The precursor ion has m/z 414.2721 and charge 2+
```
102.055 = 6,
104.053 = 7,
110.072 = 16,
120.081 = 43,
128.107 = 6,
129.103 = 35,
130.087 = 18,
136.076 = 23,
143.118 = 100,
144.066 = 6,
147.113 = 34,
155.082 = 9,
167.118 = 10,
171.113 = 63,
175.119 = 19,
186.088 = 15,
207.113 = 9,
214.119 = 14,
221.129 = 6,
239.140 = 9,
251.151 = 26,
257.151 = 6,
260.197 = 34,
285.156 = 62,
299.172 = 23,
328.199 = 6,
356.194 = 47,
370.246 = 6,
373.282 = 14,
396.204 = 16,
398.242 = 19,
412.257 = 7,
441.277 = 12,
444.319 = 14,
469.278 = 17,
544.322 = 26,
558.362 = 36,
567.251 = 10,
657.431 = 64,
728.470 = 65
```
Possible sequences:
* [Acetyl]-KVANLLK (prob. 0.85)
* something unlisted (prob. 0.15)
Mods: acetylation on the N-terminus; Theoretical neutral mass: 826.5276 Da; Mass error: +2.4 ppm; Intensity explained: 53%; Backbone bonds with an ion: 5 of 6; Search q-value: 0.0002; Precursor neutral mass: 826.530 Da; Order taken from the database: A3-N4
Fragment annotation: 147.113 -> y1+; 260.197 -> y2+; 373.282 -> y3+; 558.362 -> y5+; 657.431 -> y6+; 171.113 -> b1+; 129.103 -> y1-H2O+; 130.087 -> y1-NH3+; 143.118 -> a1+; 285.156 -> VAN internal; 299.172 -> ANL internal; 398.242 -> VANL internal; 412.257 -> ANLL internal

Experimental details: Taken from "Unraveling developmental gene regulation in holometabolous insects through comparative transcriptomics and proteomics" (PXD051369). Material from Bombyx mori was analysed. Sample conditions: material: whole animal; time: pupa, day 3 post-pupation; stage: pupa. Proteins were cut into peptides with trypsin. Data were collected with HCD fragmentation on Orbitrap Exploris 480.